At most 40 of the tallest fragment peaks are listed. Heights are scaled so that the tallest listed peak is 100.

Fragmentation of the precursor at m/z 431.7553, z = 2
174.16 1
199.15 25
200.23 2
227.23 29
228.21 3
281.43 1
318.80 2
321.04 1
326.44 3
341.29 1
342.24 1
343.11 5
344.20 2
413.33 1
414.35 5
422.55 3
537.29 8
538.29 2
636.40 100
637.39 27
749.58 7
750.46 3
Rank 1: ILVDQFK
Estimated probability: 0.98
Theoretical neutral mass: 861.4960 Da | Precursor error: +0.0 ppm | Share of listed intensity explained: 89% | Cleavages seen: 4 of 6 | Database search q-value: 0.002 | Precursor neutral mass: 861.496 Da | Residues whose order the peaks leave open: Q5-K7
Fragment annotation: 636.40 y5, 227.23 b2, 637.39 y5 isotope, 199.15 a2, 537.29 y4, 749.58 y6, 326.44 b3, 422.55 y3, 750.46 y6 isotope, 538.29 y4 isotope

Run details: The study covers Bathymodiolus thermophilus and Bathymodiolus azoricus. Sample details: material: gill tissue. Proteins were subjected to digestion with trypsin. The fragment scans are low resolution (about ±0.5 m/z).